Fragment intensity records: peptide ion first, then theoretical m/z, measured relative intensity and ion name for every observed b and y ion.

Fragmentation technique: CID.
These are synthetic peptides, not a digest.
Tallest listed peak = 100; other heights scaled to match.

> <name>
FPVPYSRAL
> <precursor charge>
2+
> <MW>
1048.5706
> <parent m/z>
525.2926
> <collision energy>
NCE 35
245.128 = 24 b2
344.197 = 27 b3
353.698 = 21 y6^2+
403.232 = 20 y7^2+
424.227 = 1 b7^2+
446.272 = 4 y4
451.758 = 5 y8^2+
459.745 = 3 b8^2+
609.336 = 6 y5
706.388 = 100 y6
805.457 = 16 y7
902.509 = 1 y8
//

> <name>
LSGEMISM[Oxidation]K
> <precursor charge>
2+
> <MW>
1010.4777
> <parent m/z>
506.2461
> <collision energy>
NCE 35
201.123 = 22 b2
294.148 = 2 y2
381.180 = 47 y3
387.187 = 16 b4
406.188 = 9 y7^2+
449.704 = 16 y8^2+
494.264 = 24 y4
518.228 = 9 b5
625.305 = 40 y5
631.312 = 20 b6
754.347 = 7 y6
811.369 = 100 y7
865.379 = 4 b8
898.401 = 38 y8
//

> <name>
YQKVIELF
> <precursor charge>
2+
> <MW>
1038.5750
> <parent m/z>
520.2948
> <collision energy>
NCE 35
166.086 = 46 y1
279.170 = 32 y2
292.129 = 36 b2
374.734 = 2 y6^2+
381.213 = 6 b6^2+
408.213 = 17 y3
420.224 = 12 b3
437.755 = 88 b7^2+
438.763 = 20 y7^2+
620.365 = 6 y5
632.377 = 41 b5
748.460 = 65 y6
761.419 = 52 b6
874.503 = 100 b7
876.519 = 5 y7
//

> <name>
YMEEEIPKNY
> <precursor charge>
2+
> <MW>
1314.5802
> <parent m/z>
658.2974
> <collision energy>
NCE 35
295.111 = 6 b2
296.124 = 3 y2
424.219 = 9 y3
511.245 = 2 y8^2+
521.272 = 100 y4
553.196 = 6 b4
567.760 = 9 b9^2+
576.766 = 1 y9^2+
634.356 = 13 y5
682.239 = 10 b5
763.398 = 8 y6
795.323 = 62 b6
892.376 = 12 b7
1020.471 = 4 b8
1021.484 = 23 y8
1134.514 = 5 b9
//

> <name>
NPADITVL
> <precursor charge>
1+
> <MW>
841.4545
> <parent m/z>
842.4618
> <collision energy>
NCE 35
398.167 = 18 b4
511.251 = 27 b5
612.299 = 38 b6
711.367 = 100 b7
728.419 = 7 y7
//

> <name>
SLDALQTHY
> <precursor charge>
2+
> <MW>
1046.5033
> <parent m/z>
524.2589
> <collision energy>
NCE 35
182.081 = 4 y1
201.123 = 49 b2
316.150 = 41 b3
319.140 = 11 y2
387.187 = 29 b4
420.188 = 42 y3
424.201 = 10 y7^2+
433.722 = 10 b8^2+
480.743 = 5 y8^2+
500.271 = 36 b5
548.246 = 79 y4
628.330 = 16 b6
661.330 = 75 y5
729.378 = 5 b7
732.367 = 52 y6
847.394 = 100 y7
866.437 = 18 b8
//

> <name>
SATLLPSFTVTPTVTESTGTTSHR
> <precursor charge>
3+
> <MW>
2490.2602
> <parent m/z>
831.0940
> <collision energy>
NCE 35
486.292 = 71 b5
1060.037 = 100 y20^2+
1116.579 = 14 y21^2+
//

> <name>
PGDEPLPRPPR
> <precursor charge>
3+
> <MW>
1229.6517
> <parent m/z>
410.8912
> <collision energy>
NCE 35
155.081 = 4 b2
175.119 = 2 y1
270.108 = 9 b3
311.693 = 8 y5^2+
368.235 = 2 y6^2+
369.224 = 5 y3
399.151 = 28 b4
416.761 = 68 y7^2+
431.725 = 2 b8^2+
481.283 = 53 y8^2+
496.204 = 2 b5
528.777 = 2 b10^2+
538.796 = 31 y9^2+
567.307 = 100 y10^2+
622.378 = 3 y5
//